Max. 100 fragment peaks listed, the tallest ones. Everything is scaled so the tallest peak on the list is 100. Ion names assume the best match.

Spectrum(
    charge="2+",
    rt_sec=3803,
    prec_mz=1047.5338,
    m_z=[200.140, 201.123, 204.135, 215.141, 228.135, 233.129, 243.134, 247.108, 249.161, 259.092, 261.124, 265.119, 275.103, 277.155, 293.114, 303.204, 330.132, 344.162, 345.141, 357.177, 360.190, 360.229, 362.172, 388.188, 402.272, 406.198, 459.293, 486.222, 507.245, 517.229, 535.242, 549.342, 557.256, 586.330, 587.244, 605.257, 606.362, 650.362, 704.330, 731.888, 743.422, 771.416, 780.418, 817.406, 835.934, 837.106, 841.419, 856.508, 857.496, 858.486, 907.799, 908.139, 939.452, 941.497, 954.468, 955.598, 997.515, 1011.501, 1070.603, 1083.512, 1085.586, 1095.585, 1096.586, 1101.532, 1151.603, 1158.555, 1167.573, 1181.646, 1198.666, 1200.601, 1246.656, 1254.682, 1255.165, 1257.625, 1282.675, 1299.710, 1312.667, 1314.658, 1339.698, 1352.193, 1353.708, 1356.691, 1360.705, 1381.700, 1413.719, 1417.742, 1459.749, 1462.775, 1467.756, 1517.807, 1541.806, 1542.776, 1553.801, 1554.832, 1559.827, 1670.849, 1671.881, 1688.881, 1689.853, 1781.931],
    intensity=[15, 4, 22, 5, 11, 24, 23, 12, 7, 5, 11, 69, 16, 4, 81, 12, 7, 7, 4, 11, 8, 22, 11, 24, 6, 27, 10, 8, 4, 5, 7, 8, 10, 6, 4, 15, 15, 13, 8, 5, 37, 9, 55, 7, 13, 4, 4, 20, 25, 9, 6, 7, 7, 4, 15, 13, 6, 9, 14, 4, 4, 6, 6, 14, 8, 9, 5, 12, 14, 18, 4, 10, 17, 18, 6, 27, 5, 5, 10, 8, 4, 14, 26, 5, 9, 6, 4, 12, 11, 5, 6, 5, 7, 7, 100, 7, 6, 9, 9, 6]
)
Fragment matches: none
Best match: no confident match
Measured neutral mass: 2093.053 Da

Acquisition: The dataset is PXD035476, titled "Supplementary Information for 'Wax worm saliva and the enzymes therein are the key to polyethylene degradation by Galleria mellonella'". Source species: Galleria mellonella. Conditions of this sample: material: saliva; time: larva; medium: beeswax. The sample was digested using trypsin. Acquisition instrument: Q Exactive HF.